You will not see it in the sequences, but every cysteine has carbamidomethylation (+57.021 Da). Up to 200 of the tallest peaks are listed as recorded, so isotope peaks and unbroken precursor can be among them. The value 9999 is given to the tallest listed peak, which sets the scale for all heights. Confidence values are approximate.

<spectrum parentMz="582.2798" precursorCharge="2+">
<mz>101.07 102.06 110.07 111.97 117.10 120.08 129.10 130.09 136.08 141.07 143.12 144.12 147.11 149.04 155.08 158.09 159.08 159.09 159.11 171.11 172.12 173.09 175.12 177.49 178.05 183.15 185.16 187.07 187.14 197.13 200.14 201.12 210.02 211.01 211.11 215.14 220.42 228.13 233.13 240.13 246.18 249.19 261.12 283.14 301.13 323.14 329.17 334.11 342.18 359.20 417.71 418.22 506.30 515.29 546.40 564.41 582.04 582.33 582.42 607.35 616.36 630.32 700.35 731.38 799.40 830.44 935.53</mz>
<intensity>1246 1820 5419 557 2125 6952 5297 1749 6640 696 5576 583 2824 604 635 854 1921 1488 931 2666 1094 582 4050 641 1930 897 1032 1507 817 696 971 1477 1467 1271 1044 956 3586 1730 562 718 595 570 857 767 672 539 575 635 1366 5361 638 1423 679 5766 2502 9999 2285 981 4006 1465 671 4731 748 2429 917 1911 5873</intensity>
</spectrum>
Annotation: 175.12: y1 +R | 418.22: y3 +GW | 616.36: y5 +VV | 731.38: y6 +D | 830.44: y7 +V | 187.07: b2 +GE | 334.11: b3 +M(+15.99) | 158.09: y1-NH3 | 159.08: a2 | 102.06: E immonium | 159.09: W immonium
Likeliest peptide: GEM(+15.99)VDVVGWR
Conf.: 90%
Modifications: oxidation on M3; Chemical formula: C50H78N14O16S; Backbone bonds with an ion: 6 of 9

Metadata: For digestion, trypsin was used. Instrument of acquisition: Orbitrap Fusion. Multiply charged fragments may be listed at their singly charged m/z, since the data were charge-deconvoluted.